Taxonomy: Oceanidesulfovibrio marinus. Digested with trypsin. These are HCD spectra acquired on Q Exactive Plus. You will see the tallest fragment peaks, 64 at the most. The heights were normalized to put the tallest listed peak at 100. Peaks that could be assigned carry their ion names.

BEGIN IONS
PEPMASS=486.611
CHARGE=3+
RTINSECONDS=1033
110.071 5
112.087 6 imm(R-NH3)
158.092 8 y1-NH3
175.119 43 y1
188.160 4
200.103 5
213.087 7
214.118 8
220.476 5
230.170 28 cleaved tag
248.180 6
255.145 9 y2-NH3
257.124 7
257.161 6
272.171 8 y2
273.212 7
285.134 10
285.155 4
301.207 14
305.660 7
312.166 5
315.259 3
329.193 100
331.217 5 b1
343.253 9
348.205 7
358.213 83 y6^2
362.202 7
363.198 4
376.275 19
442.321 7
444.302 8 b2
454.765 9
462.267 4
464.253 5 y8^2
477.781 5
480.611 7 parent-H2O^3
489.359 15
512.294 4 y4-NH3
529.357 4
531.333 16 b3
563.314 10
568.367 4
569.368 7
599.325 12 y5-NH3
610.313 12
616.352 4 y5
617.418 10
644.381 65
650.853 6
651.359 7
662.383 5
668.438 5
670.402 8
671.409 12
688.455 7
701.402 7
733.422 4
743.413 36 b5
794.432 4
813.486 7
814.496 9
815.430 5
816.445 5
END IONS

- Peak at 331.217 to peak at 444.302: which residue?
  Between the peaks lies a gap of 113.085, matching leucine or isoleucine (L/I), for which the residue mass is 113.084.

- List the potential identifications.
  (tmt)-TLSPDVSTRPR (90%)